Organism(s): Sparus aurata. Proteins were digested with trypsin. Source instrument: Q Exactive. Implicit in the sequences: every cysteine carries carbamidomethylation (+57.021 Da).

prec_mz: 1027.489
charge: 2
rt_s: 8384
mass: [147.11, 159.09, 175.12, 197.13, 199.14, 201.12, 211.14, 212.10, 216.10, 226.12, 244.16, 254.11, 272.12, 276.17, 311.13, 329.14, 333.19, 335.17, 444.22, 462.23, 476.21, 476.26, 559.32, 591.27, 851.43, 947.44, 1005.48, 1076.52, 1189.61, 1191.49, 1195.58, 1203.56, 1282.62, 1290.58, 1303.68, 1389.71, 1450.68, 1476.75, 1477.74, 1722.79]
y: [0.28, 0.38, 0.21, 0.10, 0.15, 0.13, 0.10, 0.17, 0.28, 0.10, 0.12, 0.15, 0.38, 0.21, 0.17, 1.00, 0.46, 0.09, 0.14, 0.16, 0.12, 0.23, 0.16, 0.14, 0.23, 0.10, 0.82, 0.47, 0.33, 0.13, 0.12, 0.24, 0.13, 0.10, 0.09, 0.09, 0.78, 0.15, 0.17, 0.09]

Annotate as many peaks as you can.
ion	m/z
y_1 +K	147.11
y_2 +W	333.19
y_3 +E	462.23
y_4 +E	591.27
y_6 +FL	851.43
y_12	1450.68
b_3 +(ac)-ATG	272.12
b_4 +G	329.14
b_5 +F	476.21
b_12	1203.56
y_3-H2O	444.22
b_3-H2O	254.11
b_4-H2O	311.13
int(PN)	212.10
int(TGG)	216.10
int(FK)	276.17
Imm-W	159.09

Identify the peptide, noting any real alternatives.
(ac)-ATGGFKPNATTDFLEEWK
Estimated confidence: 90%
Apparently also in the isolation window: VVSQYSSLLAPMSVDAVMR/2 at m/z 1027.03, with y_1 175.12, b_2 199.14, y_4 476.26, y_9 1005.48, y_10 1076.52, y_11 1189.61, y_13 1389.71, y_14 1476.75